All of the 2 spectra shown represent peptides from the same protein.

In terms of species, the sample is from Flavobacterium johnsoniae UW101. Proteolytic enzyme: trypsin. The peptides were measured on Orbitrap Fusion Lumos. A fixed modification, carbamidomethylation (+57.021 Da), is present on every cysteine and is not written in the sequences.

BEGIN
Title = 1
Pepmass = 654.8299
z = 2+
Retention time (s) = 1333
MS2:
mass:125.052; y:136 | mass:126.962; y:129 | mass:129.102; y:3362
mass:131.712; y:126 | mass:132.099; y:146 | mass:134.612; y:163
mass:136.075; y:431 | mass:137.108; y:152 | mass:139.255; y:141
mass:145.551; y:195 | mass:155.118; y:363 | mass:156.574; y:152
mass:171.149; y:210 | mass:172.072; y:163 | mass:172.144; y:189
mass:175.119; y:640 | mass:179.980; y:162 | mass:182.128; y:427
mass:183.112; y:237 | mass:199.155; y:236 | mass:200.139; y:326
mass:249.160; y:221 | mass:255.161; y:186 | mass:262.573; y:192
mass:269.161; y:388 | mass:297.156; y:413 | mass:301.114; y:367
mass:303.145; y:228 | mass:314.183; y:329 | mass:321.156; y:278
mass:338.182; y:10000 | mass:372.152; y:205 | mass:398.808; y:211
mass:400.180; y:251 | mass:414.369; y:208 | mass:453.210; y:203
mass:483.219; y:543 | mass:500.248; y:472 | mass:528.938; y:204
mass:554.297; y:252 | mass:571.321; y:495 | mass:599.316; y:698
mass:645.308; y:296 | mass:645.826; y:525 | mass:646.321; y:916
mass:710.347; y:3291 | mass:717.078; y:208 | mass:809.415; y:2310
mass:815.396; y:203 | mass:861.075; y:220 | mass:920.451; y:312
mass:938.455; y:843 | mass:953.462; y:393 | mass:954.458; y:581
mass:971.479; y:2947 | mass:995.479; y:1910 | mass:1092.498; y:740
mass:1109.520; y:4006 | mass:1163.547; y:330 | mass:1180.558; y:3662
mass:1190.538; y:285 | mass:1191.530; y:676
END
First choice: KANGEVGSLDYR (99%)
Peak identities:
immonium Y	136.08
internal NG	172.07
a2	172.14
y1	175.12
b2-H2O	182.13
b2-NH3	183.11
b2	200.14
b3-NH3	297.16
internal NGE	301.11
b3	314.18
y2-NH3	321.16
y2	338.18
internal ANGE	372.15
internal NGEV	400.18
y3	453.21
b5-NH3	483.22
b5	500.25
a6	571.32
b6	599.32
precursor-H2O++	645.83
precursor-NH3++	646.32
y6	710.35
y7	809.42
y8-H2O	920.45
y8	938.46
b10-H2O	953.46
b10-NH3	954.46
b10	971.48
y9	995.48
y10-NH3	1092.50
y10	1109.52
y11	1180.56

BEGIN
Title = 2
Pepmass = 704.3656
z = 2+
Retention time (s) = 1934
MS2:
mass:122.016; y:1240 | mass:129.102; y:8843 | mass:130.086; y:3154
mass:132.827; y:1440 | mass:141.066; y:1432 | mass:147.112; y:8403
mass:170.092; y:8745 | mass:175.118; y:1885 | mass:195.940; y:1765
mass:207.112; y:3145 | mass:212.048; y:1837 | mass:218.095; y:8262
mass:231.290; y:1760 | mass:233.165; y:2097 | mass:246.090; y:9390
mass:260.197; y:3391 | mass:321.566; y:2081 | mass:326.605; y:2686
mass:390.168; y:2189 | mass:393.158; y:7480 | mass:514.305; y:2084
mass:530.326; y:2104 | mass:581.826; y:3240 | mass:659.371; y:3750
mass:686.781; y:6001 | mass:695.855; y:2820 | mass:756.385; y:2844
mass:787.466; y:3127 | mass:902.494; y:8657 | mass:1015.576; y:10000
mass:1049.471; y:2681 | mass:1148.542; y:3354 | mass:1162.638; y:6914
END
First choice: NMFLDKEGNVIK (99%)
Peak identities:
y1-H2O	129.10
y1-NH3	130.09
y1	147.11
a2	218.10
b2	246.09
y2	260.20
b3	393.16
y5	530.33
y10++	581.83
y6	659.37
precursor-NH3++	695.86
y7	787.47
y8	902.49
y9	1015.58
b9	1049.47
b10	1148.54
y10	1162.64

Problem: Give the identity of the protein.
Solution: Glutathione hydrolase proenzyme (Fjoh_4506, A5FBB1).

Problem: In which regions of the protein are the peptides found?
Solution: KANGEVGSLDYR (85-96), NMFLDKEGNVIK (106-117).

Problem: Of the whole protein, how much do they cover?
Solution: 24 out of 560 residues (4%).